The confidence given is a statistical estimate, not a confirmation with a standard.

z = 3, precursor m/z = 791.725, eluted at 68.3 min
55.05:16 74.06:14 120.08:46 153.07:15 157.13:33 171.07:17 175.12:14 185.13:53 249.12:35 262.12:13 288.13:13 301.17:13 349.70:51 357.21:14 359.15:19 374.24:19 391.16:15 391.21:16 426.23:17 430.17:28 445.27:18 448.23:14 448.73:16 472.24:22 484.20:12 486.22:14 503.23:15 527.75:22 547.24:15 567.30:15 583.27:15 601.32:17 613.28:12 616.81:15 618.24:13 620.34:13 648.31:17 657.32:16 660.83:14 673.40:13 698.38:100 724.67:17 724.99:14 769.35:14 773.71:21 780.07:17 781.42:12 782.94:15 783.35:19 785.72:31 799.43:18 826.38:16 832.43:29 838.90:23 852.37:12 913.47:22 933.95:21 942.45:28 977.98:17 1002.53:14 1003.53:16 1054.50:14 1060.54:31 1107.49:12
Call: IATDAPQEEVSTAFNTPPESIR [99%]
Modified residues: none | Neutral mass: 2372.153 Da | Order not fixed by the main ion series: I1-A2, T3-A5, P6-Q7, E9-V10, T12-A13, P18-I21
Fragment annotation: 74.06 (T immonium), 120.08 (F immonium), 157.13 (a2), 175.12 (y1), 185.13 (b2), 262.12 (int(FN)), 301.17 (y5^2+), 349.70 (y6^2+), 391.21 (y7-H2O^2+), 448.23 (y8-H2O^2+), 448.73 (y8-NH3^2+), 472.24 (b5), 484.20 (int(PQEE)), 486.22 (int(QEEV)), 583.27 (int(PQEEV)), 601.32 (y5), 616.81 (y11^2+), 698.38 (y6), 781.42 (y7-H2O), 785.72 (parent-H2O^3+), 799.43 (y7), 826.38 (b8), 838.90 (y15^2+), 913.47 (y8), 942.45 (y17-H2O^2+), 977.98 (y18-H2O^2+), 1054.50 (b10), 1060.54 (y9)

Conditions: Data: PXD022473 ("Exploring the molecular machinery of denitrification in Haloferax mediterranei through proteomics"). Derived from Haloferax mediterranei ATCC 33500. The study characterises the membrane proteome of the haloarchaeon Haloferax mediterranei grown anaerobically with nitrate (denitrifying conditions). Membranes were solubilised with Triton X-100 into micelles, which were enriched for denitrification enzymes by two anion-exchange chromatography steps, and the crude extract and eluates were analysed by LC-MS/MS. Enzyme: trypsin. How were the ions fragmented? By CID.